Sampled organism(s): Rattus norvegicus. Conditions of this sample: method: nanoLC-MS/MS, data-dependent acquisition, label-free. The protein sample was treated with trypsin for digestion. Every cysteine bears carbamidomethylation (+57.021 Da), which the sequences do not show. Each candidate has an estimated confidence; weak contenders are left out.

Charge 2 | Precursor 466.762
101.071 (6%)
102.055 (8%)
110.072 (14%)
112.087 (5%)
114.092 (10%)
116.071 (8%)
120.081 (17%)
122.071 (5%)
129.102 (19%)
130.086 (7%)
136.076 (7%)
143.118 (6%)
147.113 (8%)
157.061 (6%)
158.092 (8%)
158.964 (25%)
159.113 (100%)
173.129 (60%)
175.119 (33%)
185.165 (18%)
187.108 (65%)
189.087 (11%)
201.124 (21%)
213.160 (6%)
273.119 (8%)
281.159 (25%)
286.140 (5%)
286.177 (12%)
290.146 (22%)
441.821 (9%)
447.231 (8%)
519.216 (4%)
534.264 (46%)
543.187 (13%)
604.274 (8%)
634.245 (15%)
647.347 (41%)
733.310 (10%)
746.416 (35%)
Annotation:
* 159.113 = a2
* 187.108 = b2
* 173.129 = LS-CO internal
* 534.264 = y5
* 647.347 = y6
* 746.416 = y7
* 175.119 = y1
* 201.124 = LS internal
* 185.165 = VL-CO internal
* 286.177 = b3
* 158.092 = y1-NH3
* 447.231 = y4
* 273.119 = SGQ internal
* 101.071 = Q immonium
* 213.160 = VL internal
* 112.087 = R-NH3 immonium
Best candidate: SVVLSSGQR, probability 99%
Cleavages seen: 5 of 8 | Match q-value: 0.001 | From protein: Desmocollin 2 (Dsc2, D3ZJR7) | Neutral mass: 931.509 Da | Peptide ends: one end was not made by the enzyme